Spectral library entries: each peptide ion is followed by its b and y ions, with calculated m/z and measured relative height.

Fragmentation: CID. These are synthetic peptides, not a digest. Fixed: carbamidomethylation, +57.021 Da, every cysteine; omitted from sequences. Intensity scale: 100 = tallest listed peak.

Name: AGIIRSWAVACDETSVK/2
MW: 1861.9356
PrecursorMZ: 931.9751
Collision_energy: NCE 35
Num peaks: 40
333.213 5 y3
355.234 2 b4
428.245 2 b8++
434.261 15 y4
455.203 2 y8++
511.335 10 b5
513.298 2 b10++
540.255 5 y10++
563.304 26 y5
593.313 2 b11++
598.367 7 b6
633.295 3 y11++
650.827 6 b12++
678.330 10 y6
715.348 5 b13++
754.862 5 y13++
765.872 2 b14++
784.446 21 b7
809.388 7 b15++
811.404 6 y14++
838.361 24 y7
855.484 37 b8
858.922 10 b16++
896.457 15 y16++
909.398 100 y8
954.552 91 b9
1008.467 19 y9
1025.589 45 b10
1079.504 15 y10
1185.620 18 b11
1265.583 6 y11
1300.647 77 b12
1352.615 12 y12
1429.689 32 b13
1508.716 2 y13
1530.737 14 b14
1617.769 13 b15
1621.800 1 y14
1716.837 26 b16
1734.884 4 y15

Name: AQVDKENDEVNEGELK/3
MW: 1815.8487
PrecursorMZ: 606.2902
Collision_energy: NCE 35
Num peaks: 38
195.123 1 y3++
200.103 8 b2
260.197 2 y2
299.171 3 b3
345.177 2 y6++
389.239 1 y3
393.193 1 b7++
394.711 3 y7++
414.198 1 b4
446.261 5 y4
450.707 4 b8++
459.232 1 y8++
515.228 13 b9++
516.746 2 y9++
542.293 2 b5
564.762 12 b10++
573.767 2 y10++
575.304 4 y5
671.336 1 b6
686.305 3 b12++
689.346 25 y6
702.336 1 y12++
759.850 24 y13++
779.337 5 b14++
785.379 2 b7
788.415 14 y7
809.384 100 y14++
835.879 5 b15++
873.413 1 y15++
900.406 2 b8
917.457 2 y8
1029.448 6 b9
1032.484 1 y9
1128.517 1 b10
1146.527 1 y10
1242.560 1 b11
1275.570 1 y11
1557.666 1 b14

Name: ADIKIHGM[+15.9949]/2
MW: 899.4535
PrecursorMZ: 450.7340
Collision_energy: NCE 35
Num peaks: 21
166.053 4 y1
187.071 2 b2
214.629 1 b4++
223.075 8 y2
237.112 1 y4++
271.171 1 b5++
300.155 1 b3
301.160 2 y5++
339.700 2 b6++
357.702 100 y6++
360.134 6 y3
368.211 2 b7++
415.215 8 y7++
428.250 1 b4
473.218 11 y4
541.334 3 b5
601.313 14 y5
678.393 10 b6
714.397 5 y6
735.415 4 b7
829.424 1 y7